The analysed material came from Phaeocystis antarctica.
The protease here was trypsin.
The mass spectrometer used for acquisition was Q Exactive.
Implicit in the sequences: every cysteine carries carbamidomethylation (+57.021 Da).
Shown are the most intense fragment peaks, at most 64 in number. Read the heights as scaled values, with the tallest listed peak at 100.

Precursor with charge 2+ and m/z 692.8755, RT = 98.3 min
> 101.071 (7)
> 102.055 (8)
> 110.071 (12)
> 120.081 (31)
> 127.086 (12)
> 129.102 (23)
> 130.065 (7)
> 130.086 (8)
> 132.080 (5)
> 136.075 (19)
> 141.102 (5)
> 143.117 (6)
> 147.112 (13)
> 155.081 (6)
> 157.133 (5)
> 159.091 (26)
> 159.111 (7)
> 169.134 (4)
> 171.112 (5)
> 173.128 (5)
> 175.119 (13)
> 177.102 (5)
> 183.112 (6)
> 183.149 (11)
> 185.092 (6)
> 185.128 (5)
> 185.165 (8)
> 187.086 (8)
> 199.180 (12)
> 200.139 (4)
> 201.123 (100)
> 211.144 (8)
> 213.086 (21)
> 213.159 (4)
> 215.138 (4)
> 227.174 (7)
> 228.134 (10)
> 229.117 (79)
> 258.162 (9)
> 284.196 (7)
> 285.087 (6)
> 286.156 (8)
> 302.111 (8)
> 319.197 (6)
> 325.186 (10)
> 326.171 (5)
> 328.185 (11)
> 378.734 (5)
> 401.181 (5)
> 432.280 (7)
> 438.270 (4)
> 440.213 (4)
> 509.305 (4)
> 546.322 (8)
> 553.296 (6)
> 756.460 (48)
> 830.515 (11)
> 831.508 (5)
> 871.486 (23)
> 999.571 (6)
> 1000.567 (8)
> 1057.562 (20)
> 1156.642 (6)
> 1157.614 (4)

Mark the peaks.
129.10 (y1-H2O), 130.09 (y1-NH3), 147.11 (y1), 157.13 (internal LA-CO), 159.09 (imm(W)), 183.15 (internal PL-CO), 185.09 (internal DP-CO), 185.13 (internal LA), 185.17 (internal IV-CO), 200.14 (internal LN-CO), 201.12 (a2), 211.14 (internal PL), 213.09 (internal DP), 213.16 (internal IV), 228.13 (internal LN), 229.12 (b2), 258.16 (internal VW-CO), 286.16 (internal VW), 302.11 (internal WD), 319.20 (y3), 325.19 (internal PLN), 326.17 (internal DPL), 328.19 (b3), 378.73 (y7++), 401.18 (internal VWD), 432.28 (y4), 438.27 (internal PLNL), 440.21 (internal DPLN), 509.31 (internal PLNLA), 546.32 (y5), 756.46 (y7), 871.49 (y8), 1057.56 (y9), 1156.64 (y10)

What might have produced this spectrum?
  DIVWDPLNLATK (prob. 0.99)